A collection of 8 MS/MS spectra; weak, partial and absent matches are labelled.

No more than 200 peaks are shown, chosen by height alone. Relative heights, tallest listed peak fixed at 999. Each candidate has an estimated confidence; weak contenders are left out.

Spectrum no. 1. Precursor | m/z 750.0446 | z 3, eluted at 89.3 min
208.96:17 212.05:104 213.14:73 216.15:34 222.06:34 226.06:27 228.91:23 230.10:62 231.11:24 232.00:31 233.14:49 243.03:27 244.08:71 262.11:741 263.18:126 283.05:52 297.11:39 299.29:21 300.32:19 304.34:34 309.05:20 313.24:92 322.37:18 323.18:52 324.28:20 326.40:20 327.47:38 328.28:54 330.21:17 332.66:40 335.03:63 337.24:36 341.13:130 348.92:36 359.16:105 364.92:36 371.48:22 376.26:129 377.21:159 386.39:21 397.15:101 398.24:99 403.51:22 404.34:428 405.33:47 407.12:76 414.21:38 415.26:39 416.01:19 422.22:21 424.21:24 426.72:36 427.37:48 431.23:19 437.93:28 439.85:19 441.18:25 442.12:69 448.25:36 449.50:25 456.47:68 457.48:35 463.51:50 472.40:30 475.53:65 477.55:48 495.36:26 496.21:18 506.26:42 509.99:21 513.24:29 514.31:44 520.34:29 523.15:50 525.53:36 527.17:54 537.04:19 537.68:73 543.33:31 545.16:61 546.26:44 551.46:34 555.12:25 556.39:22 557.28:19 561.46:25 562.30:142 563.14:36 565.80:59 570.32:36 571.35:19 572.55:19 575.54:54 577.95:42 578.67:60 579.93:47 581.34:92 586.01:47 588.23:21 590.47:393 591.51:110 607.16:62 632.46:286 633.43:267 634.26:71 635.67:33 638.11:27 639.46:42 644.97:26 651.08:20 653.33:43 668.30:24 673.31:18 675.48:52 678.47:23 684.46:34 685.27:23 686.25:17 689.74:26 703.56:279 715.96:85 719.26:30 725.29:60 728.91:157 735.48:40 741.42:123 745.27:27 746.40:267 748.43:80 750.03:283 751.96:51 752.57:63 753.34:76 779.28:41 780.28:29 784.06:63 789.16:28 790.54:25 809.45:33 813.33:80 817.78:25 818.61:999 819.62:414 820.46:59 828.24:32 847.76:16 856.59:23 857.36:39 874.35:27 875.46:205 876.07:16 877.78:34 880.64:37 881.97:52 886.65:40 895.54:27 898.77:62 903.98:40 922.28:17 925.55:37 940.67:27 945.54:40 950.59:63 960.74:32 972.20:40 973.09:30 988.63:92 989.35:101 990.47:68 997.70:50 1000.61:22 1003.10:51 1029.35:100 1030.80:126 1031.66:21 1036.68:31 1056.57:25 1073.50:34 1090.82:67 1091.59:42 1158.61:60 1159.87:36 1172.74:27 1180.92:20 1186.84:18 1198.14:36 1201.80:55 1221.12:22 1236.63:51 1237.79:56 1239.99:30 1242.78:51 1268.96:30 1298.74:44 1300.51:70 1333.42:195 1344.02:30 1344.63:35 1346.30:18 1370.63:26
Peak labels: y2 +SR (262.11); y3 +N(+0.98) (377.21); y4 +A (448.25); y5 +N (562.30); y7 +IA (746.40); y8 +E (875.46); y9 +N (989.35); y12 +NET (1333.42); y13++ +P (715.96); b1 +(+304.21)-V (404.34); b2 +W (590.47); b3 +L (703.56); b4 +D (818.61); b7 +PNE (1158.61); y3-H2O (359.16); a1 (376.26); b1 M+1 (405.33); y5 M+1 (563.14); b2 M+1 (591.51); b4 M+1 (819.62); y9 M+1 (990.47)
Plausible peptides:
1. (+304.21)-VWLDPNETNEIANAN(+0.98)SR 0.80
2. (+304.21)-VWLDPNETNEIAN(+0.98)ANSR 0.10
Same sequence; the site is what is uncertain.
Precursor neutral mass: 2247.112 Da

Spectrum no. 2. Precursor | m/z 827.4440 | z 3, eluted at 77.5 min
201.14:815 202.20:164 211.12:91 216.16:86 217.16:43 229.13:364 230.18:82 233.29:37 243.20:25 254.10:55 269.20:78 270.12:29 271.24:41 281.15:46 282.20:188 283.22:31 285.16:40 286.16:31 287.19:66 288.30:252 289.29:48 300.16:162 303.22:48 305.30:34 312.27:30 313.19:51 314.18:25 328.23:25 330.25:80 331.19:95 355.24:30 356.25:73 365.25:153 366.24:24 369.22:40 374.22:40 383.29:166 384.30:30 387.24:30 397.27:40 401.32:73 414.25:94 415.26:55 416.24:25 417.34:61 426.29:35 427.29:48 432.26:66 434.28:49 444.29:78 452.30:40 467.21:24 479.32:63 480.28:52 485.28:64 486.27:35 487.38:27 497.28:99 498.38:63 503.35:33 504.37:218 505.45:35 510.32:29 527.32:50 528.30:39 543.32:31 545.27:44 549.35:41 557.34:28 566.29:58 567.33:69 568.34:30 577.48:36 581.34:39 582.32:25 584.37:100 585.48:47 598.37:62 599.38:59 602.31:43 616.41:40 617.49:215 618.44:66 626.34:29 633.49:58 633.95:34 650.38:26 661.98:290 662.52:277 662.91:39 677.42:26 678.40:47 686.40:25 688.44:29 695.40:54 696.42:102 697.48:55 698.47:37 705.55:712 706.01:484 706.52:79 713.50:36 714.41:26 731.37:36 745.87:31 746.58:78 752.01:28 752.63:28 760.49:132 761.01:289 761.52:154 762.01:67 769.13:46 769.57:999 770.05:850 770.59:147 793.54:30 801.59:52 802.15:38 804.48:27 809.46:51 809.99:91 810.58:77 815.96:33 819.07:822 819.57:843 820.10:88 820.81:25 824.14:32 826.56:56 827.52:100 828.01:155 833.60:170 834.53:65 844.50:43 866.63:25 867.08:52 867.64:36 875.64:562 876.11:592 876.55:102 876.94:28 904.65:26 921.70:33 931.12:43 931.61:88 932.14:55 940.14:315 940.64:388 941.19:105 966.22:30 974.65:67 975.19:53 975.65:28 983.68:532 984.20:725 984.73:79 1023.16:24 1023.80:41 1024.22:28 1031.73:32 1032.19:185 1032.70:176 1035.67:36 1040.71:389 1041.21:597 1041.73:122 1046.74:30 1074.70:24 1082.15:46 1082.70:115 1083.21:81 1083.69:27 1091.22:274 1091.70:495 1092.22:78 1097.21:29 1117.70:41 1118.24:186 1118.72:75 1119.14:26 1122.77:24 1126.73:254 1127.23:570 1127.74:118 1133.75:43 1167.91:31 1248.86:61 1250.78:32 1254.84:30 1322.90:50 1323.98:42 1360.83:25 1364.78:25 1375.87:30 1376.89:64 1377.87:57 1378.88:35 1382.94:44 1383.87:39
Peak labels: y2 +LR (288.30); y4 +SE (504.37); y5 +I (617.49); y7 +SE (833.60); y9 +GK(+304.21) (1322.90); y9++ (661.98); y10++ +S (705.55); y11++ +Q (769.57); y12++ +V (819.07); y13++ +L (875.64); y14++ +E (940.14); y15++ +S (983.68); y16++ +N (1040.71); y17++ +T (1091.22); y18++ +A (1126.73); b2 +EV (229.13); b3 +A (300.16); b4 +T (401.32); b6 +NS (602.31); b7 +E (731.37); b8 +L (844.50); b17++ (1032.70); y10-H2O++ (696.42); y11-H2O++ (760.49); y12-H2O++ (809.99); b2-H2O (211.12); b3-H2O (282.20); b4-H2O (383.29); b5-H2O (497.28); a2 (201.14); b6-H2O or y13+++ (584.37); b4-H2O M+1 (384.30); y4 M+1 (505.45); y5 M+1 (618.44); y7 M+1 (834.53); y9 M+1 (1323.98)
Plausible peptides:
1. EVATNSELVQSGK(+304.21)SEISELR 0.99
Mods: a TMTpro tag on K13; Share of listed intensity explained: 39%; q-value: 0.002; Precursor neutral mass: 2479.310 Da

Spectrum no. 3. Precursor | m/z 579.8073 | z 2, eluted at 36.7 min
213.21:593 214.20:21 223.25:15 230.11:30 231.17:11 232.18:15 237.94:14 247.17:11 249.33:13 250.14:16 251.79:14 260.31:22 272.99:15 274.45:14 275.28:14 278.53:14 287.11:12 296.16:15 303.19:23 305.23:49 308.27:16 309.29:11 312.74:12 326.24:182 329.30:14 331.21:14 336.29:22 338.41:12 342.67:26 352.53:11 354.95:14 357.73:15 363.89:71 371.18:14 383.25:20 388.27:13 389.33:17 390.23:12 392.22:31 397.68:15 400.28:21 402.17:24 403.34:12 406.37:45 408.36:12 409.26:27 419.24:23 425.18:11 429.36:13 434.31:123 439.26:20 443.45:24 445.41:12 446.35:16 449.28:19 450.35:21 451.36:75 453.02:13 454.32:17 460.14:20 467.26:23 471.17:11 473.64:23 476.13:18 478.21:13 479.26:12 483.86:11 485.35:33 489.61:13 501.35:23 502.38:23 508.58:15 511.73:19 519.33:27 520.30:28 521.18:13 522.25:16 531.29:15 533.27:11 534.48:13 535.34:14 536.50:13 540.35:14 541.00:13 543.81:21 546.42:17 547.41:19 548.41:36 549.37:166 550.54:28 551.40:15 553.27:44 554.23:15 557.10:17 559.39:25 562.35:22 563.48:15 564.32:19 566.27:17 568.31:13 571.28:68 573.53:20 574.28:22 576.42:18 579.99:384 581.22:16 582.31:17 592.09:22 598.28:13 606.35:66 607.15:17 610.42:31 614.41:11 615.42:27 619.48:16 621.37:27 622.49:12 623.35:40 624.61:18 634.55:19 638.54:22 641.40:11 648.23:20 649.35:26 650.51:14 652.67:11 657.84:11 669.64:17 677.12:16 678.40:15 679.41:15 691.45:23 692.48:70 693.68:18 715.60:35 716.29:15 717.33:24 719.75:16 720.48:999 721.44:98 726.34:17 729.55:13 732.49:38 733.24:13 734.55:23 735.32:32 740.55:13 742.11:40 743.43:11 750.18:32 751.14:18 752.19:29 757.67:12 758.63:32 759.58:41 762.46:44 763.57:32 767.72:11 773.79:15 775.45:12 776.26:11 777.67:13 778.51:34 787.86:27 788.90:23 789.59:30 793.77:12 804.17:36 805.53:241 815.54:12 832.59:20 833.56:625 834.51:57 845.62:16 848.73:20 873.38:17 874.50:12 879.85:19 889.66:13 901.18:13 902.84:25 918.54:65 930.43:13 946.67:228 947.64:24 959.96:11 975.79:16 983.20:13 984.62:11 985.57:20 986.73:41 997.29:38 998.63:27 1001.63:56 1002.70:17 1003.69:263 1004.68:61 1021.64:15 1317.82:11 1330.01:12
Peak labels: y2 +GH (213.21); y3 +L (326.24); y6 +GNI (610.42); b1 +(+304.21)-E (434.31); b2 +D (549.37); b3 +G (606.35); b4 +N (720.48); b5 +I (833.56); b6 +L (946.67); b7 +G (1003.69); a1 (406.37); a4 (692.48); a5 (805.53); b2 M+1 (550.54); b3 M+1 (607.15); b4 M+1 (721.44); b5 M+1 (834.51); b6 M+1 (947.64); b7 M+1 (1004.68)
Plausible peptides:
1. (+304.21)-EDGNILGH 0.99
Mods: a TMTpro tag on the N-terminus; Share of listed intensity explained: 49%; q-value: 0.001; Precursor neutral mass: 1157.600 Da; Cleavage: one end was not made by the enzyme

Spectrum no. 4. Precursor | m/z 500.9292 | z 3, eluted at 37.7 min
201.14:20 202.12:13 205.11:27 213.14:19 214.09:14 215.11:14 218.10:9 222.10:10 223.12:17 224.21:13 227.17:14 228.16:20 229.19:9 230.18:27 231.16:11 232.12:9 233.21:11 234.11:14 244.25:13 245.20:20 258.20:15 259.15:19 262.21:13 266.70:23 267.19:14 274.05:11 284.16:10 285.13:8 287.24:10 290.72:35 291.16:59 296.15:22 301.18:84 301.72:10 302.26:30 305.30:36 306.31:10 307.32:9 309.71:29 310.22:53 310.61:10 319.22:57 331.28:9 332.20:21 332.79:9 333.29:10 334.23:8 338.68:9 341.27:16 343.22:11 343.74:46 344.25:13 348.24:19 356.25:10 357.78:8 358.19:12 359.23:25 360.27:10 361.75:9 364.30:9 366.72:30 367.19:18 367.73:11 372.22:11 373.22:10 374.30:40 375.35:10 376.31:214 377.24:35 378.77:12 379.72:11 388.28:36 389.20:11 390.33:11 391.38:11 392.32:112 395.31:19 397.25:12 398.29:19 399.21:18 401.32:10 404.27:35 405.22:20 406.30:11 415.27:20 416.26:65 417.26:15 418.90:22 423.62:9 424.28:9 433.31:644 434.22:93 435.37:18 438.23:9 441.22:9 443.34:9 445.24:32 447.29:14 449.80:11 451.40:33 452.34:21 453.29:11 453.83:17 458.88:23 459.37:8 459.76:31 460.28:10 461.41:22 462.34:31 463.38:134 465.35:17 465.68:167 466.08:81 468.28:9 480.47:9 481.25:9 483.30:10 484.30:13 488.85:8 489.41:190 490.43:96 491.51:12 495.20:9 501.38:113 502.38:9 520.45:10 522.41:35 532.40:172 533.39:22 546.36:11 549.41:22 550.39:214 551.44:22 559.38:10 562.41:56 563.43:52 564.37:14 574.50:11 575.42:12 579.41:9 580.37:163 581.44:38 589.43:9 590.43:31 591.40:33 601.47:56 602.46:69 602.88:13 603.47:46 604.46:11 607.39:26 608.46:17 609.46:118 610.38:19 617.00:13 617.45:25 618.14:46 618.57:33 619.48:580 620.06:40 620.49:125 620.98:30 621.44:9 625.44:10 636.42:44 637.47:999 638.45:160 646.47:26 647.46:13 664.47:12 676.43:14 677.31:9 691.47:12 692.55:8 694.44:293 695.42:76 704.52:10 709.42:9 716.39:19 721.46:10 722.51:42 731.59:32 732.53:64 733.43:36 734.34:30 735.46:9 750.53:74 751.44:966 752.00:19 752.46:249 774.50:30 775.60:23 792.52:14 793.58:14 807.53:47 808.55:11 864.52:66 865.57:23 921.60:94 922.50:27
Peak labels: y4 (376.31); y5 +G (433.31); y6 +F (580.37); y8 +GG (694.44); y9 +G (751.44); b1 +(+304.21)-S (392.32); b2 +A (463.38); b3 +S (550.39); b5 +SL (750.53); b6 +G (807.53); b8 +GG (921.60); y3-H2O (301.18); y5-H2O (415.27); y6-H2O (562.41); b3-H2O (532.40); b4-H2O (619.48); b5-H2O (732.53); a3 (522.41); a4 (609.46); b4 or y7 (637.47); y4 M+1 (377.24); y5 M+1 (434.22); b3-H2O M+1 (533.39); b3 M+1 (551.44); y6 M+1 (581.44); y8 M+1 (695.42); b6 M+1 (808.55); b8 M+1 (922.50)
Plausible peptides:
1. (+304.21)-SASSLGGGFGGGSR 0.99
Mods: a TMTpro tag on the N-terminus; Share of listed intensity explained: 56%; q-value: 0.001; Precursor neutral mass: 1499.766 Da; Cleavage: one end was not made by the enzyme

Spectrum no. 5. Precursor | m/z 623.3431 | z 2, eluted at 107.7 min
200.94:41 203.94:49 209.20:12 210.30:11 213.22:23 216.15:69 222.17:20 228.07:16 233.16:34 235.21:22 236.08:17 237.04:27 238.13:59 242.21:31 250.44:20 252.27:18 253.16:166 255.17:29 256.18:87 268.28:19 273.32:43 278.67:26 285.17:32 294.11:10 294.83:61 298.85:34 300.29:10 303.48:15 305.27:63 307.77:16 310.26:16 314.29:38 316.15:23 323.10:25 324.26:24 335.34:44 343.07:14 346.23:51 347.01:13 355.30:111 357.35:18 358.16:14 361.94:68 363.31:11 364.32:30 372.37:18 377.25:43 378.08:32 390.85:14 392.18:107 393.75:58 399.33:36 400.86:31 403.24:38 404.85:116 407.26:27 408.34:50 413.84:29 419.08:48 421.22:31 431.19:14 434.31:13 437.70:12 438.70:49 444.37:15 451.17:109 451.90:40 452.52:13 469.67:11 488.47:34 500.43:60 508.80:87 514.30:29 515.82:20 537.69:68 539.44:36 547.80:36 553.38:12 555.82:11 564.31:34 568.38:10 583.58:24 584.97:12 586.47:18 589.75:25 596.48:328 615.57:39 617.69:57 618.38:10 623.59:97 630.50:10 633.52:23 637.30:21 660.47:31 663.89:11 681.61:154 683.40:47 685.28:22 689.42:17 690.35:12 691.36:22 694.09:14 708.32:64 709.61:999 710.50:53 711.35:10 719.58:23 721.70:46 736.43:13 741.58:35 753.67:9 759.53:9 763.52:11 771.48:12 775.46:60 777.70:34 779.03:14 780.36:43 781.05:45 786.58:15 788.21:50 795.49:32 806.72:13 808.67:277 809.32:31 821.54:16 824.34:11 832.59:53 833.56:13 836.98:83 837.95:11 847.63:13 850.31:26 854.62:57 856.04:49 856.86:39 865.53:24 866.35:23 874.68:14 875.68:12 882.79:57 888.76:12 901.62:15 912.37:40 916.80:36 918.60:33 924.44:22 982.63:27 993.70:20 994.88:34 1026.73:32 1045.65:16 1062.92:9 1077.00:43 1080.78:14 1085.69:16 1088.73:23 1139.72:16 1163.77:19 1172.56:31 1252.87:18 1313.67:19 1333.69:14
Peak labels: y2 +SF (253.16); y8 (854.62); b1 +(+304.21)-S (392.18); b2 +F (539.44); b3 +G (596.48); b4 +L (709.61); b5 +V (808.67); b6 +G (865.53); y2-H2O (235.21); a4 (681.61); b4 M+1 (710.50)
Plausible peptides:
1. (+304.21)-SFGLVGQSF 0.99
Mods: a TMTpro tag on the N-terminus; Share of listed intensity explained: 32%; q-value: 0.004; Precursor neutral mass: 1244.672 Da; Cleavage: one end was not made by the enzyme

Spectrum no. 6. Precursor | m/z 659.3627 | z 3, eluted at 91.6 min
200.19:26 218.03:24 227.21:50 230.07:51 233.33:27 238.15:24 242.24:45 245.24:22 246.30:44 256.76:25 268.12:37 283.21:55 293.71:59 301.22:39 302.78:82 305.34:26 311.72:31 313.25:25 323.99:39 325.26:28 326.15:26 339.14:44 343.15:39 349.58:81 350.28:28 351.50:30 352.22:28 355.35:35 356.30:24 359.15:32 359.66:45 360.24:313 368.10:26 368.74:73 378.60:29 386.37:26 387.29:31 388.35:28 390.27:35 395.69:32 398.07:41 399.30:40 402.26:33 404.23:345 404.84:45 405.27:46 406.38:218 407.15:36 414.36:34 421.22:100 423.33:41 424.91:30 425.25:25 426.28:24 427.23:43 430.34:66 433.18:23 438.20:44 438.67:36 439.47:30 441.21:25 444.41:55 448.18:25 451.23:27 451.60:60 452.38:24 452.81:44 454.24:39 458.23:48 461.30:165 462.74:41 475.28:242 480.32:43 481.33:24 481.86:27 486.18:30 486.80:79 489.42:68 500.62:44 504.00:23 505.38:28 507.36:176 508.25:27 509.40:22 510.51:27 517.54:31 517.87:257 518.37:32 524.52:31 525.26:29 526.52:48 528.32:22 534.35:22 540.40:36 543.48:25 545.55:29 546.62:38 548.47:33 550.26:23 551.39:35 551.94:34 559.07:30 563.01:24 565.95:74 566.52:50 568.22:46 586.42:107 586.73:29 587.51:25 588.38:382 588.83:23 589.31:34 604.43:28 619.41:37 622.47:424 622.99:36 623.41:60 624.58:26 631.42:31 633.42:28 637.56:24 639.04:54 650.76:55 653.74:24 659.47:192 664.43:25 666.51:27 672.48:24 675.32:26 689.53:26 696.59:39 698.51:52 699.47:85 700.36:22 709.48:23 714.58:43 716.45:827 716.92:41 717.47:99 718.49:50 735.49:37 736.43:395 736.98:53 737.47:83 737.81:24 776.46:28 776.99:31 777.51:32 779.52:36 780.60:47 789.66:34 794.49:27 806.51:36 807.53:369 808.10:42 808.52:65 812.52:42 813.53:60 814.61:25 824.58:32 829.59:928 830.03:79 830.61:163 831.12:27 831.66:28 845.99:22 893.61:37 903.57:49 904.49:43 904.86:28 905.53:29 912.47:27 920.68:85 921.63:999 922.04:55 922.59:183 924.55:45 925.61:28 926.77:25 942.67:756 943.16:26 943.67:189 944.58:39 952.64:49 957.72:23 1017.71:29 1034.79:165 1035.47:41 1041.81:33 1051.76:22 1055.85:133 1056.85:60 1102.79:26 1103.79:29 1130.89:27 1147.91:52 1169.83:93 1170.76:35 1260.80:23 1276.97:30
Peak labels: y2 +AR (246.30); y3 +N (360.24); y4 +D (475.28); y5 +I (588.38); y6 +Q (716.45); y7 +L (829.59); y8 +L (942.67); y9 +I (1055.85); y10 +N (1169.83); b1 +(+304.21)-T (406.38); b2 +T (507.36); b3 +D (622.47); b4 +N (736.43); b5 +A (807.53); b6 +N (921.63); b6++ (461.30); b7 +I (1034.79); b7++ (517.87); b9 +LL (1260.80); y6-NH3 (699.47); b2 M+1 (508.25); y6-NH3 M+1 (700.36); y9 M+1 (1056.85); y10 M+1 (1170.76)
Plausible peptides:
1. (+304.21)-TTDNANILLQIDNAR 0.99
Mods: a TMTpro tag on the N-terminus; Share of listed intensity explained: 49%; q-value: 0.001; Precursor neutral mass: 1975.066 Da; Cleavage: one end was not made by the enzyme

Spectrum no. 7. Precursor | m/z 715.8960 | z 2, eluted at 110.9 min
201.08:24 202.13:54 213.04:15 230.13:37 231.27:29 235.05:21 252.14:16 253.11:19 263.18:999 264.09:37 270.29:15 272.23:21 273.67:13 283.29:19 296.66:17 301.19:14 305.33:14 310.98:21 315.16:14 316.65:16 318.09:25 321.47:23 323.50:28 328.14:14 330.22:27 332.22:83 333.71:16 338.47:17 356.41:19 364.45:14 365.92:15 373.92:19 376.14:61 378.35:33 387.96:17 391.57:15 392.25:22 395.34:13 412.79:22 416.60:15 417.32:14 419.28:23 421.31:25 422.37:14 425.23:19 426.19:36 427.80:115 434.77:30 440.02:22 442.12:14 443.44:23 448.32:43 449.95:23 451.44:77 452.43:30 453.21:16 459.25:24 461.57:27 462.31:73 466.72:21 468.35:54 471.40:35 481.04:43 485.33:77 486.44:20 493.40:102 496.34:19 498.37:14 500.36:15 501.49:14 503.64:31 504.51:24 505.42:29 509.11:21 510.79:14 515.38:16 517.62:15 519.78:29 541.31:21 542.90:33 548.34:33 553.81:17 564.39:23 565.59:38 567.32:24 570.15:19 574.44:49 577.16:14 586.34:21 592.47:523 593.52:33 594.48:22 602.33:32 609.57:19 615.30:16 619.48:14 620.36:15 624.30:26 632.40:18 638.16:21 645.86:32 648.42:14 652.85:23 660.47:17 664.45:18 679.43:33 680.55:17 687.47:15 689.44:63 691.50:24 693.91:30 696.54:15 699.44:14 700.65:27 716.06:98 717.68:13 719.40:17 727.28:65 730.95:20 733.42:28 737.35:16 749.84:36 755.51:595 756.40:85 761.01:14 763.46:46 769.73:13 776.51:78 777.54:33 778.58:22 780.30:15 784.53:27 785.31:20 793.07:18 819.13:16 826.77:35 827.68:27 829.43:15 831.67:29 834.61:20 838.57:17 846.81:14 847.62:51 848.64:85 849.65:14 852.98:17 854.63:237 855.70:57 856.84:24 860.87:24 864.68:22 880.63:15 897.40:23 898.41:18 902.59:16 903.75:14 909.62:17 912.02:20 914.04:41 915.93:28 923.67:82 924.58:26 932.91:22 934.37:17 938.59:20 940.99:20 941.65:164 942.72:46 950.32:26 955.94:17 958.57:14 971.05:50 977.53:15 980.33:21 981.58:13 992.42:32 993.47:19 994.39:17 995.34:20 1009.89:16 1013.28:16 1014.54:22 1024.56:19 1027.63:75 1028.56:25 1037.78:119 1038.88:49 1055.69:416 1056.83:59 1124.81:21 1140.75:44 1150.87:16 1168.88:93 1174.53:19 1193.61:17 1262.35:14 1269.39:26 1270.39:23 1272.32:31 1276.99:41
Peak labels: y2 +PF (263.18); b1 +(+304.21)-S (392.25); b2 +T (493.40); b3 +V (592.47); b4 +Y (755.51); b5 +V (854.63); b6 +S (941.65); b7 +N (1055.69); b8 +L (1168.88); b3-H2O (574.44); b6-H2O (923.67); b7-H2O (1037.78); a3 (564.39); b3 M+1 (593.52); b4 M+1 (756.40); b5 M+1 (855.70); b6-H2O M+1 (924.58); b6 M+1 (942.72); b7-H2O M+1 (1038.88); b7 M+1 (1056.83)
Plausible peptides:
1. (+304.21)-STVYVSNLPF 0.99
Mods: a TMTpro tag on the N-terminus; Share of listed intensity explained: 44%; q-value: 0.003; Precursor neutral mass: 1429.777 Da; Cleavage: one end was not made by the enzyme

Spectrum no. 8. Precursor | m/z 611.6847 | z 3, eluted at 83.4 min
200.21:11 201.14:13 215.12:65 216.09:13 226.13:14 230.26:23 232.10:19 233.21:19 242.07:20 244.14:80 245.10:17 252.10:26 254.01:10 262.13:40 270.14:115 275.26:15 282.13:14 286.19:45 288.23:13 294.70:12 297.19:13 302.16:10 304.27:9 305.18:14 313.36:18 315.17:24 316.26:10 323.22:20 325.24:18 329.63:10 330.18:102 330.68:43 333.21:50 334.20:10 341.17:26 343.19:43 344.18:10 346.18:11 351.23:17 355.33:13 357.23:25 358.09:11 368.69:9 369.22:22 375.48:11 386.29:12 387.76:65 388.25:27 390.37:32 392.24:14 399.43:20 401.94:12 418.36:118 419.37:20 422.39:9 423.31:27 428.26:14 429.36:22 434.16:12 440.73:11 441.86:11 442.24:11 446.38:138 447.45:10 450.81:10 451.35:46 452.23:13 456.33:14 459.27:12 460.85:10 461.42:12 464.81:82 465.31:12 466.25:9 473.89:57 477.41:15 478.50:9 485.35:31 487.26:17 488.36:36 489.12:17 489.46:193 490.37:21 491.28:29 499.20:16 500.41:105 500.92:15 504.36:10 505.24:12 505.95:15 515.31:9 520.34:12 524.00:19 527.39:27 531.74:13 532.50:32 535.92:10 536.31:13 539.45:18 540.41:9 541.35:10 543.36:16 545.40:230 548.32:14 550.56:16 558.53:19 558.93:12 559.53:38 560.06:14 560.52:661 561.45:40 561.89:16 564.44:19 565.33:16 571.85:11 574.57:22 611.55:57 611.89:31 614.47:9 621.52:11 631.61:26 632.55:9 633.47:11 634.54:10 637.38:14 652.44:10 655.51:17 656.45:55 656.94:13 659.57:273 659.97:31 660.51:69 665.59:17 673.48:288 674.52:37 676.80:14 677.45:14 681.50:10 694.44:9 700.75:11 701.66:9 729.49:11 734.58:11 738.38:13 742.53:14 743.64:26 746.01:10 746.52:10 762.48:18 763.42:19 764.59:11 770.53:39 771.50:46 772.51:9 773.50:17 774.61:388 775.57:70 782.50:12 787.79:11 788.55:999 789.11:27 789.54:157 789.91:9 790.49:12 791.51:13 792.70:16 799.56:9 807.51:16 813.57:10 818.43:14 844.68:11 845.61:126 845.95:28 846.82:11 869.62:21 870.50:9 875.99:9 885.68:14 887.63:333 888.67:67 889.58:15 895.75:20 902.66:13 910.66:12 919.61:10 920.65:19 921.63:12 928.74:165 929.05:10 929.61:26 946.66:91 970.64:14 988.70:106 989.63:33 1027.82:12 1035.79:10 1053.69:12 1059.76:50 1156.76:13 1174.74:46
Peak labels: y3 +ASR (333.21); y4 +L (446.38); y5 +V (545.40); y6 +Q (673.48); y7 +N(+0.98) (788.55); y8 +V (887.63); y9 +T (988.70); y10 +A (1059.76); y11 +D (1174.74); b1 +(+304.21)-L (418.36); b2 +A (489.46); b3 +A (560.52); b4 +V (659.57); b5 +D (774.61); b6 +A (845.61); b7 +T (946.66); b7++ (473.89); y4-NH3 (429.36); y6-NH3 (656.45); y7-H2O (770.53); y7-NH3 (771.50); y8-H2O (869.62); b7-H2O (928.74); b7-H2O++ (464.81); a1 (390.37); a3 (532.50); b1 M+1 (419.37); y4 M+1 (447.45); b2 M+1 (490.37); b3 M+1 (561.45); y6 M+1 (674.52); y7-NH3 M+1 (772.51); b5 M+1 (775.57); y8-H2O M+1 (870.50); y8 M+1 (888.67); y9 M+1 (989.63)
Plausible peptides:
1. (+304.21)-LAAVDATVN(+0.98)QVLASR 0.98
Mods: a TMTpro tag on the N-terminus and deamidation on N9; Share of listed intensity explained: 60%; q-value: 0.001; Precursor neutral mass: 1832.032 Da

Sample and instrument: The sample originates from Homo sapiens. Dynein immunoprecipitation; on-bead reduction, alkylation, trypsin digestion; TMTpro 18plex labelling, pooled, high-pH reverse-phase fractionation; nanoLC C18 on Orbitrap Eclipse with FAIMS (three compensation voltages), real-time search SPS-MS3 reporter quantification. Protein digestion was performed with trypsin. Spectra were recorded on Orbitrap Eclipse using HCD fragmentation. Fragment m/z values are accurate only to about 0.5.